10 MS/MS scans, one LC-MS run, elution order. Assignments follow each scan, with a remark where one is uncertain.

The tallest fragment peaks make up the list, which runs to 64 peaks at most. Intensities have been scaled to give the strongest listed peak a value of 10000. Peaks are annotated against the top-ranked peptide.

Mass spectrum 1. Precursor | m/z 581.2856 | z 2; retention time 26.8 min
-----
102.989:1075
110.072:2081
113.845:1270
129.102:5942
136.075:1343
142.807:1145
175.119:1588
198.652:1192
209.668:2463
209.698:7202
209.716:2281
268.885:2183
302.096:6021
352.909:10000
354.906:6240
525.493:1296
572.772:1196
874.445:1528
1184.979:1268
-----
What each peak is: none
Likeliest peptide: unidentified

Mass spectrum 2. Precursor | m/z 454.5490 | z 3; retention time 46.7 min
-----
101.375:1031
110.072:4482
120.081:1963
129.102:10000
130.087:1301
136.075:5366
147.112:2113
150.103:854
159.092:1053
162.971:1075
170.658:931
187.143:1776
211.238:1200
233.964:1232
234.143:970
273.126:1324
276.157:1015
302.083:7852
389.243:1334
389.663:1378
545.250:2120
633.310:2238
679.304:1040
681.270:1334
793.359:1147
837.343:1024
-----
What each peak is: 147.112 is y1, 276.157 is y2, 389.243 is y3, 633.310 is y5, 545.250 is b4, 273.126 is b4^2+, 129.102 is y1-H2O, 130.087 is y1-NH3, 159.092 is Imm-W
Likeliest peptide: SWRDPSDEIEK
Estimated confidence: probable, 95%
Elemental formula: C58H88N16O22 | Monoisotopic mass: 1360.6259 Da | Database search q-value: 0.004

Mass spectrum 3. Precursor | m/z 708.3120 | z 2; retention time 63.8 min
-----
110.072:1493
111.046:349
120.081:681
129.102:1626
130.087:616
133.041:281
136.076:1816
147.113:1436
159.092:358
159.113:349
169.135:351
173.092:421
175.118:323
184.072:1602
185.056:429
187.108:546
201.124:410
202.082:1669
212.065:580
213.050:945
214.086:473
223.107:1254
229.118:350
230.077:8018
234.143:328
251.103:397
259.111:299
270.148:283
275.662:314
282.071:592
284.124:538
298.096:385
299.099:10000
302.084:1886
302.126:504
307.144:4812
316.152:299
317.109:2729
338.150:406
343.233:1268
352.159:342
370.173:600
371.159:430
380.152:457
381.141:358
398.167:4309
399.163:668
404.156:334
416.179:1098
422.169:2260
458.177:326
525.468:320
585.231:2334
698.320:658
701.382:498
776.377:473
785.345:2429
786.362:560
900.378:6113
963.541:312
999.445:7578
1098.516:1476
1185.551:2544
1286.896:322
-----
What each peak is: none
Likeliest peptide: no confident match

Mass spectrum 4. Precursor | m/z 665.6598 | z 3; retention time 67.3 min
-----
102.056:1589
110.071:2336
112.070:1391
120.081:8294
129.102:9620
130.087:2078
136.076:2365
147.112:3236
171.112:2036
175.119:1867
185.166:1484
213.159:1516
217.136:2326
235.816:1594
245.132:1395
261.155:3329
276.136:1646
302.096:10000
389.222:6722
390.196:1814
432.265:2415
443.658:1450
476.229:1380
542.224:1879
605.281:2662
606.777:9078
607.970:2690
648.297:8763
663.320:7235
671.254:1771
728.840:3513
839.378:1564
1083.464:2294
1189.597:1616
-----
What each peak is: none
Likeliest peptide: no reliable match

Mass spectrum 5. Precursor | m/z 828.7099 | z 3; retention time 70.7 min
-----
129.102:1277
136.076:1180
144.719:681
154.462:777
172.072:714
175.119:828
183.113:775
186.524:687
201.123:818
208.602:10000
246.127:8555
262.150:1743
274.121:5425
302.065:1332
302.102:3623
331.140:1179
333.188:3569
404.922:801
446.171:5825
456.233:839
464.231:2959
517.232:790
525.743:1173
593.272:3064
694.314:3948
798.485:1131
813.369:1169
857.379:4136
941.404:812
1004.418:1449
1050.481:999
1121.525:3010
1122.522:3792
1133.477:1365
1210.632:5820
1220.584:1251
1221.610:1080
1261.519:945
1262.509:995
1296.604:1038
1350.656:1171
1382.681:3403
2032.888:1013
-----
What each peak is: none
Likeliest peptide: unassigned
A peptide near this m/z would explain some peaks: EYRDTTLNGAVEQM(ox)YTEMASR, 3+, precursor 827.71. Ions: 175.119 is y1, 262.150 is y2, 333.188 is y3, 464.231 is y4, 593.272 is y5, 694.314 is y6, 857.379 is y7, 1004.418 is y8, 1050.481 is b9, 1121.525 is b10, 1220.584 is b11, 1261.519 is y10, 2032.888 is y18

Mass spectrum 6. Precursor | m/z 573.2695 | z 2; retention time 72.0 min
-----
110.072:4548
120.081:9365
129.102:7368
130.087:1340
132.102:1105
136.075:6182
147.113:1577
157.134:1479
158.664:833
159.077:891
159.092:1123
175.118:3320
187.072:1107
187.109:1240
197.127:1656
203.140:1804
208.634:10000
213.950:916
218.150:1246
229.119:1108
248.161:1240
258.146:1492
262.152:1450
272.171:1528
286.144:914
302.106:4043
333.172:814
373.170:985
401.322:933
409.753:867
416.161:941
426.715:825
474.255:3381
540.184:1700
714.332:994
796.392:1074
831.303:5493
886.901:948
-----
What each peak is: none
Likeliest peptide: none found

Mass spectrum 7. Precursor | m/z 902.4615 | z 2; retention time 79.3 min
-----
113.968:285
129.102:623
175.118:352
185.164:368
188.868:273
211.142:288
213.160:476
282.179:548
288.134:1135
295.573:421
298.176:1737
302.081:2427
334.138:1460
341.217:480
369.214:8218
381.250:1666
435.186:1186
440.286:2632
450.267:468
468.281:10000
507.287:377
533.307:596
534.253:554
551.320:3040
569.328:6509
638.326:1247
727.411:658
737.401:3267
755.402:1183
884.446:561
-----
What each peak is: none
Likeliest peptide: unidentified

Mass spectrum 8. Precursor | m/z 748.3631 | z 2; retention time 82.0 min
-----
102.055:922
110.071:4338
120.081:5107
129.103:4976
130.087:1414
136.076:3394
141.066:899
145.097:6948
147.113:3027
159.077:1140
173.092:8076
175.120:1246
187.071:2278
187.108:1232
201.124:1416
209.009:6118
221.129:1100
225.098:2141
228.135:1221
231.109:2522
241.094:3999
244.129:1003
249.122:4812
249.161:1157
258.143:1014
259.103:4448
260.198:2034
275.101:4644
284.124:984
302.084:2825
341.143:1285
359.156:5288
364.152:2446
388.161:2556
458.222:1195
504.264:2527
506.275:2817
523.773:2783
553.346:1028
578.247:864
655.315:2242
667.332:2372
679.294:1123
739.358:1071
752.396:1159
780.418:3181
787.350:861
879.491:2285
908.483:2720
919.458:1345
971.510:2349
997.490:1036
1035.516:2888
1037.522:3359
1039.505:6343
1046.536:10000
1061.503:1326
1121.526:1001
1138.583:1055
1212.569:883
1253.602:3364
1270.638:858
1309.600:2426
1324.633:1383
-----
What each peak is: 175.120 is y1, 679.294 is y5, 1035.516 is y8, 249.122 is b2, 364.152 is b3, 1061.503 is b9, 231.109 is b2-H2O, 221.129 is a2, 739.358 is p-H2O^2+, 102.055 is Imm-E, 120.081 is Imm-F
Likeliest peptide: TFDPSRIEDLM(ox)R
Estimated confidence: outside chance, 35%
Probably mixed in: TAADVC(cam)VLYDIEK, 2+, precursor 748.87. Ions: 147.113 is y1, 173.092 is b2, 244.129 is b3, 359.156 is b4, 458.222 is b5, 504.264 is y4, 667.332 is y5, 780.418 is y6, 1039.505 is y8, 1138.583 is y9, 1253.602 is y10

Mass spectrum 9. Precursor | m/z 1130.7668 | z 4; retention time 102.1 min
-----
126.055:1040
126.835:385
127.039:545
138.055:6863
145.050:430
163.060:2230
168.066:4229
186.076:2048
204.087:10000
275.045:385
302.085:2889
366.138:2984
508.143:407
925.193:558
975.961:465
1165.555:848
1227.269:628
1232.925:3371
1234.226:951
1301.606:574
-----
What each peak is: none
Likeliest peptide: none found

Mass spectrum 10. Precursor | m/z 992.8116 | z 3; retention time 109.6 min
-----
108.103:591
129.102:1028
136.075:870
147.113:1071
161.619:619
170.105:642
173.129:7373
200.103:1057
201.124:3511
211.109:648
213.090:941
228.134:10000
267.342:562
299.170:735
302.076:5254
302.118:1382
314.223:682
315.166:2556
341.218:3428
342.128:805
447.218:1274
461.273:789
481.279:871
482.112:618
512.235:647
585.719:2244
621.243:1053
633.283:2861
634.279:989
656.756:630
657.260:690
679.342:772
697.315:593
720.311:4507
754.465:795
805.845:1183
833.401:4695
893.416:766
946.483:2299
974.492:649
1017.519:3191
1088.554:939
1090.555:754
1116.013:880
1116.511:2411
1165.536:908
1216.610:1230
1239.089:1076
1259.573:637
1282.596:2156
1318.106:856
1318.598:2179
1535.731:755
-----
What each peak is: none
Likeliest peptide: unknown

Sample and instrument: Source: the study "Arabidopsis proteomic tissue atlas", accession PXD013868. The sample was taken from Arabidopsis thaliana. Experimental condition: strain: Columbia-0; genotype: wild type. The sample was digested using trypsin. Which instrument and fragmentation? Q Exactive HF and HCD.